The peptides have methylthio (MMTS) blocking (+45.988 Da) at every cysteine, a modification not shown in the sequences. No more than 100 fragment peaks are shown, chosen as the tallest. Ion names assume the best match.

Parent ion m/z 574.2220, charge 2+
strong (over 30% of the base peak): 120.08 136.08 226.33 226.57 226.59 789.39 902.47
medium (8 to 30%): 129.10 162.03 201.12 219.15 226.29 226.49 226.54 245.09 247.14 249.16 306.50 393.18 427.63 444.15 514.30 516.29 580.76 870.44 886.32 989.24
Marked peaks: y_3 (393.18), b_7 (886.32), y_1-18 (129.10), b_2-17 (245.09), immonium F (120.08)
Putative peptide: FNCGTWMDK, 0.90
PTMs: only the fixed ones; Molecular formula: C49H70N12O14S3; Theoretical neutral mass: 1146.4297 Da; Share of listed intensity explained: 25%; Cleavages seen: 2 of 8; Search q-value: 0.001; Protein match: Glycogen debranching enzyme (AGL, P35573); Protein's organism: Homo sapiens

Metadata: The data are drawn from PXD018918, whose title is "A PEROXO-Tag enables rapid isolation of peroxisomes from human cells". Organism(s): Homo sapiens. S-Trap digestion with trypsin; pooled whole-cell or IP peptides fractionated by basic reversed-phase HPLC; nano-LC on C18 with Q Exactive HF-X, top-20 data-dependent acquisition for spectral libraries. Sample details: strain: HEK293T; material: whole-cell lysate; extract: none (whole-cell digest); pool: Control-PEROXO and HA-PEROXO cells combined, high pH fractionated. Proteins were subjected to digestion with trypsin. The peptides were measured on Q Exactive HF-X.